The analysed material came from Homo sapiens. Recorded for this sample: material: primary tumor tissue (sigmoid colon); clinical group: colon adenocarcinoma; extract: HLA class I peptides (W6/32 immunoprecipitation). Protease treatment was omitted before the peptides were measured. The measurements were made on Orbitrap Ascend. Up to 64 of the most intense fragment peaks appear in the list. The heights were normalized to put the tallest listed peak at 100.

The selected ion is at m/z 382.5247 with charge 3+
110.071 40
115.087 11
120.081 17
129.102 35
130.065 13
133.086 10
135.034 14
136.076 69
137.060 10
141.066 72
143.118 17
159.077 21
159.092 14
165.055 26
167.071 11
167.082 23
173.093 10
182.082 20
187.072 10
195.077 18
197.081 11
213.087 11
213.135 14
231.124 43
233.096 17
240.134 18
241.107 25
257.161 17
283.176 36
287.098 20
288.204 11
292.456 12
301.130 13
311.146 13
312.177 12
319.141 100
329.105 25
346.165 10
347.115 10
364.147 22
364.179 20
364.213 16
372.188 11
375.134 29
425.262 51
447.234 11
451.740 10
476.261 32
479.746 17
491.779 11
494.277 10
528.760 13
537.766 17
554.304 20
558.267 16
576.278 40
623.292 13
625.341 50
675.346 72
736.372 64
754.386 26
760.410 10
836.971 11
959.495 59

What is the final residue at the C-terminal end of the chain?
Y = tyrosine.

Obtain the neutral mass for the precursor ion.
(m/z − 1.00728) × 3 = 1144.552 Da.

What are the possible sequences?
1. ADGGGLVEKHY 99%

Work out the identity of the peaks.
319.141: y(2) | 675.346: y(5) | 136.076: Y immonium | 959.495: y(9) | 576.278: y(4) | 110.071: H immonium | 159.077: a(2) | 182.082: y(1) | 287.098: DGGG internal | 537.766: y(10)++ | 558.267: y(4)-H2O | 301.130: y(2)-H2O | 528.760: y(10)-H2O++ | 447.234: y(3) | 187.072: b(2) | 451.740: y(8)++ | 494.277: VEKH internal
Likely also present: EEMEAEHRL/3 at m/z 381.84, with 288.204: y(2) | 425.262: y(3) | 554.304: y(4) | 625.341: y(5) | 754.386: y(6)